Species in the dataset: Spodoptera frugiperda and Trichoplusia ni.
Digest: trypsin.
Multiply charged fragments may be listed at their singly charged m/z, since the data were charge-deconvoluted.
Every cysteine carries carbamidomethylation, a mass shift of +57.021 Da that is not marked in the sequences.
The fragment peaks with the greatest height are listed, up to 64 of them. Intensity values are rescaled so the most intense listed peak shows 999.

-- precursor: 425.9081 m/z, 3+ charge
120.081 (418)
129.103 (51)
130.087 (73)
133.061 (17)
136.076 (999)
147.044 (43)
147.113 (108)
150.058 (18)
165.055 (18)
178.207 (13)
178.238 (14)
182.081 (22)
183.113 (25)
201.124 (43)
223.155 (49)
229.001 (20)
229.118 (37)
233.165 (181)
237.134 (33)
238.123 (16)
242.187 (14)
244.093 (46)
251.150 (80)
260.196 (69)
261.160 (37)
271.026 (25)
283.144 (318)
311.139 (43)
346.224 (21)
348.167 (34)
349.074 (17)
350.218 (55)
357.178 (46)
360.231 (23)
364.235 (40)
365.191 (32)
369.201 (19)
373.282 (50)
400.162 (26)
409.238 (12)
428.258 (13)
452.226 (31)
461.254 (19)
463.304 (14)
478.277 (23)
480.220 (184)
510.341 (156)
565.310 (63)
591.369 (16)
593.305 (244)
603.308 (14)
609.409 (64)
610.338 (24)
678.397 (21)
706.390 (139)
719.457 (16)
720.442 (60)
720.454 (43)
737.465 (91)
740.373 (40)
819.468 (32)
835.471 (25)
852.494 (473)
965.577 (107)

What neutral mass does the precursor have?
The expression (m/z − 1.00728) × 3 evaluates to 1274.702 Da.

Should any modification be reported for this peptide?
The answer is no.

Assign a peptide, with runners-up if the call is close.
YFLDQVHIIK
Conf.: 99%

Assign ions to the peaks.
| m/z | ion |
|---|---|
| 120.081 | imm F |
| 129.103 | y1-H2O |
| 130.087 | y1-NH3 |
| 136.076 | imm Y |
| 147.113 | y1 |
| 201.124 | internal LD-CO |
| 223.155 | internal HI-CO |
| 229.118 | internal LD |
| 233.165 | internal FL-CO |
| 237.134 | internal VH |
| 242.187 | y2-H2O |
| 244.093 | internal DQ |
| 251.150 | internal HI |
| 260.196 | y2 |
| 261.160 | internal FL |
| 283.144 | a2 |
| 311.139 | b2 |
| 350.218 | internal VHI |
| 357.178 | internal LDQ |
| 364.235 | internal HII |
| 365.191 | internal QVH |
| 373.282 | y3 |
| 452.226 | b7++ |
| 463.304 | internal VHII |
| 478.277 | internal QVHI |
| 480.220 | internal DQVH |
| 510.341 | y4 |
| 565.310 | b9++ |
| 609.409 | y5 |
| 720.442 | y6-NH3 |
| 737.465 | y6 |
| 835.471 | y7-NH3 |
| 852.494 | y7 |
| 965.577 | y8 |

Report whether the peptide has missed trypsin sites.
The peptide contains none.

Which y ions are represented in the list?
y1, y2, y3, y4, y5, y6, y7 and y8.